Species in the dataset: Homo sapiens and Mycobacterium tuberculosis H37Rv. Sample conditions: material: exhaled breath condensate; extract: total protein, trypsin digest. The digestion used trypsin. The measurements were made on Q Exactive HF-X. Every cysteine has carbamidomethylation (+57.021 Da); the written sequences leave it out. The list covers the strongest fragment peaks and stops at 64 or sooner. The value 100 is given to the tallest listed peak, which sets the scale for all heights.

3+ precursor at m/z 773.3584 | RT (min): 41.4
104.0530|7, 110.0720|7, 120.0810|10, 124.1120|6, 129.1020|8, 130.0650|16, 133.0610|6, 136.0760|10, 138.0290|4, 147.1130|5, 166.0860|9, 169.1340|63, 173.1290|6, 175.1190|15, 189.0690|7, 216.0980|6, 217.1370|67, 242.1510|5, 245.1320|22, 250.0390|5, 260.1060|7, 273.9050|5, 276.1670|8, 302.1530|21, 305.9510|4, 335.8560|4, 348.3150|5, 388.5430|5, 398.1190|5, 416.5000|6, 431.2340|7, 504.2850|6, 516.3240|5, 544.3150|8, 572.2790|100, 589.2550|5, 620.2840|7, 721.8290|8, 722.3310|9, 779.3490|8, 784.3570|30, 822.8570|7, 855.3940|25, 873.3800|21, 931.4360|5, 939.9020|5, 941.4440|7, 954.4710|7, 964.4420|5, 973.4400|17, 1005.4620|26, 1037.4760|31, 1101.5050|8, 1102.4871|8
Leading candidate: IMGASITSDGFHM[Oxidation]VAPDPNGER
Certainty: firm, 99%
PTMs: oxidation on M13
Chemical formula: C97H152N28O34S2
Error: +2.9 ppm
Share of listed intensity explained: 63%
Protein's organism: Mycobacterium tuberculosis
Observed mass: 2317.053 Da
Peak assignments:
y5: 572.2790
a2: 217.1370
y20++: 1037.4760
y7: 784.3570
y8: 855.3940
b2: 245.1320
b3: 302.1530
y16++: 873.3800
y18++: 973.4400
y1: 175.1190
imm. F: 120.0810
y13++ isotope: 722.3310
y13++: 721.8290
y10: 1101.5050
y14++: 779.3490
internal-MGA: 260.1060
imm. M: 104.0530
y15++: 822.8570
y9: 954.4710
y18-CH4SO++: 941.4440
imm. H: 110.0720
internal-MG: 189.0690
internal-GAS: 216.0980
y18-H2O++: 964.4420